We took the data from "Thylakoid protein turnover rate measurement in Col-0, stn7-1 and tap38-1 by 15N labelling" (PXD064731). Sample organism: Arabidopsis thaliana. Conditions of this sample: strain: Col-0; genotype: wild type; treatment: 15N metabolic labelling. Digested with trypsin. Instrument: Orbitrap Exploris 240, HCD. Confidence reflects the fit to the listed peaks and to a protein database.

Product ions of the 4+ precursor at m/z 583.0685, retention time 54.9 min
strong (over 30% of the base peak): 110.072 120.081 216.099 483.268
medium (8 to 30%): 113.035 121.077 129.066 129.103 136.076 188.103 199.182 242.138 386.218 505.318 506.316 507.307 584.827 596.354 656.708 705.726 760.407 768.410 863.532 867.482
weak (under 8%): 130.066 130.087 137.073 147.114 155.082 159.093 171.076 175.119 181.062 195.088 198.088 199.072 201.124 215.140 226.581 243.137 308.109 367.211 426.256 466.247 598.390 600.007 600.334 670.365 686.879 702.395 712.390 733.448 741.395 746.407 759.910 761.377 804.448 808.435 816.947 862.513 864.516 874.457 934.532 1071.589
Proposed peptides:
- TNFGIGHSIKDLLEAHIPPGGR - 90%
PTMs: none
Monoisotopic mass: 2328.2339 Da
Precursor mass error: +4.7 ppm
Explained intensity: 52%
Bond coverage: 7 of 21
Measured neutral mass: 2328.245 Da
Order not fixed by the main ion series: T1-N2, F3-E14, P19-G21
Identified fragments: 110.072 (immonium H), 120.081 (immonium F), 155.082 (int(PG)), 175.119 (y1), 188.103 (a2), 195.088 (int(GH)), 198.088 (b2-H2O), 199.072 (b2-NH3), 201.124 (int(SI)), 215.140 (int(LE-CO)), 216.099 (b2), 242.138 (y5²⁺), 243.137 (int(LE)), 367.211 (y7²⁺), 386.218 (y4), 466.247 (y5-NH3), 483.268 (y5), 596.354 (y6), 804.448 (y8)